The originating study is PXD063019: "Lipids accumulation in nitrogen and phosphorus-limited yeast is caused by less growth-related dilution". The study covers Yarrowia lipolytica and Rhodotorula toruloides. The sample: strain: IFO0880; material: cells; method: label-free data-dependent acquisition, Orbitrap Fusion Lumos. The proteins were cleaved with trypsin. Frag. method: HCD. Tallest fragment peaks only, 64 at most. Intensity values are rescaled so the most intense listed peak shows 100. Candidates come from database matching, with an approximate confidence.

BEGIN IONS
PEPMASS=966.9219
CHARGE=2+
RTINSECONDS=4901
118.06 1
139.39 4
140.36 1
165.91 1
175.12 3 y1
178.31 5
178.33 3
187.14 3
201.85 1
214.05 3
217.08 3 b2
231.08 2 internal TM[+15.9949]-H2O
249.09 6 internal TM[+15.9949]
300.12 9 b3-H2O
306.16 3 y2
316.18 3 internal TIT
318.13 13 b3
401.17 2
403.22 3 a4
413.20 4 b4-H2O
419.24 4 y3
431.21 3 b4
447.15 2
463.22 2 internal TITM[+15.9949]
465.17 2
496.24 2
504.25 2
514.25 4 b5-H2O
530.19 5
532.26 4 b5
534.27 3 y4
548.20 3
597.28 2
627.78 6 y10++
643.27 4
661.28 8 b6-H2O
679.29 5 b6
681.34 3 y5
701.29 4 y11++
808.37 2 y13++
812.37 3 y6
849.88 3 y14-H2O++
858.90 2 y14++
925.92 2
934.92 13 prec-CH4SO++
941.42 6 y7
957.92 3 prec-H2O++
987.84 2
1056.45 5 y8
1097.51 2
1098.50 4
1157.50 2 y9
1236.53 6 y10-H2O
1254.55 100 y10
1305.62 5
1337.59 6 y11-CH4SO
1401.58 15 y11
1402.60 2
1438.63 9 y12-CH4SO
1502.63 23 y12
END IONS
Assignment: TDTITM[+15.9949]PTDEMFDLMR [0.99]
Calculated mass: 1931.8315 Da; Intensity explained: 82%; Bond coverage: 14 of 15; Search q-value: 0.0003; Protein's organism: Rhodotorula toruloides